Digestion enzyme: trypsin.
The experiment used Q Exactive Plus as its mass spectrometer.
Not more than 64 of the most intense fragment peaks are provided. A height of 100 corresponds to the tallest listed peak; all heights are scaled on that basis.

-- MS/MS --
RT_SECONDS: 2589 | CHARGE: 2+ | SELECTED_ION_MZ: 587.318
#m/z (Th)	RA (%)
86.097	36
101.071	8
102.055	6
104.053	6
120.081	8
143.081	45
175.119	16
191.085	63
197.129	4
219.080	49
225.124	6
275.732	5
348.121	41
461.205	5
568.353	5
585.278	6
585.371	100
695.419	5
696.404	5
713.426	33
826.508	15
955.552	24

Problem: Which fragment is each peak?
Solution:
175.119	y1 +R
585.371	y5
713.426	y6 +Q
826.508	y7 +L
955.552	y8 +E
219.080	b2 +SM
348.121	b3 +E
461.205	b4 +L
695.419	y6-H2O
696.404	y6-NH3
191.085	a2
86.097	imm. L/I
101.071	imm. Q
102.055	imm. E
104.053	imm. M

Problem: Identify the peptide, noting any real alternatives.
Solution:
1. SMELQPSILR | very strong

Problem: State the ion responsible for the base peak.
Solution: It is y5 at m/z 585.371: the last 5 residues (PSILR), charge 1+.

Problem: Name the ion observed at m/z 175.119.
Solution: For m/z 175.119, the assignment is y1: the last residue (R), charge 1+.

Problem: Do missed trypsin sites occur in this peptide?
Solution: The peptide contains none.

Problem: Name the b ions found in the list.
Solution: b2, b3 and b4.